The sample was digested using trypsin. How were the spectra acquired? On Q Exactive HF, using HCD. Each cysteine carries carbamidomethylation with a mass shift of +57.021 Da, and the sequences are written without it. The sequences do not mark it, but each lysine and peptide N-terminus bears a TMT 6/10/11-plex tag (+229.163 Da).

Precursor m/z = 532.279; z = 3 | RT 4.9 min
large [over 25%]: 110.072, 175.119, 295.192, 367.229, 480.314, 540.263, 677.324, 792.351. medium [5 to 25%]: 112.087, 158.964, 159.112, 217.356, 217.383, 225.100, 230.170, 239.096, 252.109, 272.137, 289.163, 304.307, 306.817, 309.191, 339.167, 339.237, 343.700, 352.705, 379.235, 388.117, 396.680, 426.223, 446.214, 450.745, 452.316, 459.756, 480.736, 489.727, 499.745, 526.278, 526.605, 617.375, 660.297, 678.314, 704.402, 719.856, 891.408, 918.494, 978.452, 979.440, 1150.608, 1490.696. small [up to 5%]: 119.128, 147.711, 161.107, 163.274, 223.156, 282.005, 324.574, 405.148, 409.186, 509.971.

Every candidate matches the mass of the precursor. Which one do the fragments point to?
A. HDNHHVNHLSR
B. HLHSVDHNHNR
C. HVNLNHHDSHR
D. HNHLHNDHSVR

B
Matched b and y ions per candidate: 2 for A, 20 for B, 2 for C and 2 for D.

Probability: 99%
Peaks accounted for:
  110.072 immonium H
  480.314 b2
  367.229 b1
  677.324 y5
  792.351 y6
  175.119 y1
  540.263 y4
  352.705 b4 2+
  978.452 y8
  339.167 y5 2+
  426.223 y3
  309.191 b3 2+
  617.375 b3
  343.700 b4-H2O 2+
  230.170 tag ion
  918.494 b6
  891.408 y7
  459.756 b6 2+
  289.163 y2
  225.100 int(HS)
  446.214 y7 2+
  339.237 a1
  489.727 y8 2+
  450.745 b6-H2O 2+
  252.109 int(HN)
  112.087 immonium R-NH3
  396.680 y6 2+
  526.605 precursor-NH3 3+
  526.278 precursor-H2O 3+
  660.297 y5-NH3
  704.402 b4
  452.316 a2
  272.137 y2-NH3